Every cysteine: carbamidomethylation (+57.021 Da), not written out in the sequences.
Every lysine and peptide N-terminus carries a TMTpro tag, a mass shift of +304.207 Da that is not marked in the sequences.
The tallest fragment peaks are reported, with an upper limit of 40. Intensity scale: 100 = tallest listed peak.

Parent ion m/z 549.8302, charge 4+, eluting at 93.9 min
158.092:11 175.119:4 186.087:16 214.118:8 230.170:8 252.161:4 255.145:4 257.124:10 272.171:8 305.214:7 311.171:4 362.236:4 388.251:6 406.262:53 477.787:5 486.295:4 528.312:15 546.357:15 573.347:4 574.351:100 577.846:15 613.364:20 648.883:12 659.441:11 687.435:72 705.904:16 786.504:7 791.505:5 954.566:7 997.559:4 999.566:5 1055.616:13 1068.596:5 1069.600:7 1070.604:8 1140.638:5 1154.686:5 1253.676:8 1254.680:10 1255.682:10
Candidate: TPALVNAAVTYSKPR
P(correct): 0.99
Molecular formula: C87[13C]14H168N22[15N]4O27 | Calculated monoisotopic mass: 2195.2923 Da | Precursor mass error: -0.3 ppm | Matched intensity: 82% | Backbone bonds with an ion: 12 of 14 | Protein match: ATP synthase F(0) complex subunit g, mitochondrial (ATP5MG, O75964) | Protein's organism: Homo sapiens | Observed mass: 2195.292 Da | Stretches of unproven order: P2-A3, S12-K13
Annotated peaks:
158.092 11 y1-NH3
175.119 4 y1
186.087 16 internal NA
214.118 8 internal VN
230.170 8 ?
252.161 4 ?
255.145 4 y2-NH3
257.124 10 internal NAA
272.171 8 y2
305.214 7 cleaved tag
311.171 4 ?
362.236 4 ?
388.251 6 ?
406.262 53 b1
477.787 5 y5(2+)
486.295 4 ?
528.312 15 y6(2+)
546.357 15 a3
573.347 4 ?
574.351 100 b3
577.846 15 y7(2+)
613.364 20 y8(2+)
648.883 12 y9(2+)
659.441 11 a4
687.435 72 b4
705.904 16 y10(2+)
786.504 7 b5
791.505 5 y4
954.566 7 y5
997.559 4 ?
999.566 5 ?
1055.616 13 y6
1068.596 5 ?
1069.600 7 ?
1070.604 8 ?
1140.638 5 ?
1154.686 5 y7
1253.676 8 ?
1254.680 10 ?
1255.682 10 ?

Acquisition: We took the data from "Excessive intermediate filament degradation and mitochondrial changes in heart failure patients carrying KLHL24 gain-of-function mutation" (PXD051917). The sample originates from Homo sapiens. The proteins had been digested by trypsin. The fragmentation method was HCD, and the measurements were made on Orbitrap Exploris 480.